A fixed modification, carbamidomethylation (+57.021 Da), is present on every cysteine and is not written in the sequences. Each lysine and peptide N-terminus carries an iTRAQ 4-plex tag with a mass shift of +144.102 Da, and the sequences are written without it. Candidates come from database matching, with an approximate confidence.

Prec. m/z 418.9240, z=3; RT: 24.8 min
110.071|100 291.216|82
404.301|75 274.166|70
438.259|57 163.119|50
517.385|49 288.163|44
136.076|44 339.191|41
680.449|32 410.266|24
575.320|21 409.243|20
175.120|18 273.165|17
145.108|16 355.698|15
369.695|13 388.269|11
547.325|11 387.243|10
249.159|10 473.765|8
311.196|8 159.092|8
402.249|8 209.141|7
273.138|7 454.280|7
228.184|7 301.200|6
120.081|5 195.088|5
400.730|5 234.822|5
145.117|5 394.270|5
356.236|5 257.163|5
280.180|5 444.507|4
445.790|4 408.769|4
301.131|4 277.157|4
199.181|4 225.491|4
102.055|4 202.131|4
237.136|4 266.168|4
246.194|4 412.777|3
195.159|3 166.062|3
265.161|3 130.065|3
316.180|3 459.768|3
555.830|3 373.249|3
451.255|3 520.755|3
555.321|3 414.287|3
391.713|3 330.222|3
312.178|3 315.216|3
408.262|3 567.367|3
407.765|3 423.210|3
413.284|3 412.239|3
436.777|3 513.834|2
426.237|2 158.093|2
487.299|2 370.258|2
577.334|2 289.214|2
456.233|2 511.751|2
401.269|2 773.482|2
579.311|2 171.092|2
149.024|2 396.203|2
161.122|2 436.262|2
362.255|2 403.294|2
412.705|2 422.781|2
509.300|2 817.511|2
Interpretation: GHVHYLIK
Assignment confidence: confident
Alternatives: none
Molecular formula: C54[13C]6H95N15[15N]2O12; Mass error: +1.1 ppm; Cleavages seen: 7 of 7; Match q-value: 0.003; Source protein: Chromodomain-helicase-DNA-binding protein 4 (CHD4, Q14839); Species: Homo sapiens; Observed mass: 1253.750 Da; Order not shown by the fragments: none
Peak labels:
110.071  imm. H
136.076  imm. Y
145.108  cleaved tag
202.131  b1
209.141  int. HV-CO
237.136  int. HV
249.159  int. YL-CO
273.138  int. HY-CO
277.157  int. YL
288.163  b4^2+
291.216  y1
301.131  int. HY
311.196  a2
339.191  b2
369.695  b5^2+
404.301  y2
410.266  a3
426.237  b6^2+
438.259  b3
517.385  y3
547.325  a4
575.320  b4
680.449  y4
817.511  y5

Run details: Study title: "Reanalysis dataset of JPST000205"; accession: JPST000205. Material from Homo sapiens was analysed. Conditions of this sample: strain: HCT116; material: cells; health: colorectal cancer; itraq mix: metastatic clone (116, 117) vs non-metastatic parent clone (114, 115). Protease for the digest: trypsin. The experiment used LTQ Orbitrap Velos as its mass spectrometer.